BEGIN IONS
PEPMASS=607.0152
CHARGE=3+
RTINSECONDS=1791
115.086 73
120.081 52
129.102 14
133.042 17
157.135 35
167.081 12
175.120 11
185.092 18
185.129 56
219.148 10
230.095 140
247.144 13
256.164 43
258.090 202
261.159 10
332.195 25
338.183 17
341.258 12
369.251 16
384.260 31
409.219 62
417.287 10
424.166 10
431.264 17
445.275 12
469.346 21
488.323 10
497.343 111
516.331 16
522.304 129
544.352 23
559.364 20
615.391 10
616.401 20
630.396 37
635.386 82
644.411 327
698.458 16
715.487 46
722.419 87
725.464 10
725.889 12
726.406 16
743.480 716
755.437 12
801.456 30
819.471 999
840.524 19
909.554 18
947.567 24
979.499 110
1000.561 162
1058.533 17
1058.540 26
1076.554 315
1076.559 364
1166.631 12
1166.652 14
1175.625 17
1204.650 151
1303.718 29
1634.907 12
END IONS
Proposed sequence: KALAIFVPC(+57.02)PSLIAYR - 0.99
Modified residues: carbamidomethylation on C9
Elemental formula: C86H139N21O20S
Theoretical neutral mass: 1818.0226 Da
Intensity explained: 81%
Bond coverage: 12 of 15
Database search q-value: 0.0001
Observed mass: 1818.024 Da
Order taken from the database: K1-A4
Peak labels: imm F 120.081, imm C(cam) 133.042, int. AL-CO 157.135, int. PS-H2O 167.081, y1 175.120, int. PS 185.092, int. AL 185.129, int. FV-CO 219.148, int. PC(+57.02)-CO 230.095, int. FV 247.144, int. ALA 256.164, int. PC(+57.02) 258.090, int. IF 261.159, int. AIF 332.195, y2 338.183, int. ALAI 369.251, b4 384.260, y3 409.219, int. AIFV 431.264, a5 469.346, b5 497.343, y4 522.304, y5 635.386, b6 644.411, a7 715.487, y6 722.419, b7-H2O 725.464, b7 743.480, y7-H2O 801.456, y7 819.471, b8 840.524, y8 979.499, b9 1000.561, y9-H2O 1058.540, y9 1076.554, b11-H2O 1166.631, y10 1175.625

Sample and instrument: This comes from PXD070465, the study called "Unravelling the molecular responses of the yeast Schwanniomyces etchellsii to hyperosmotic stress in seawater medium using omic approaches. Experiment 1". Digestion: trypsin. The data come from TripleTOF 6600+.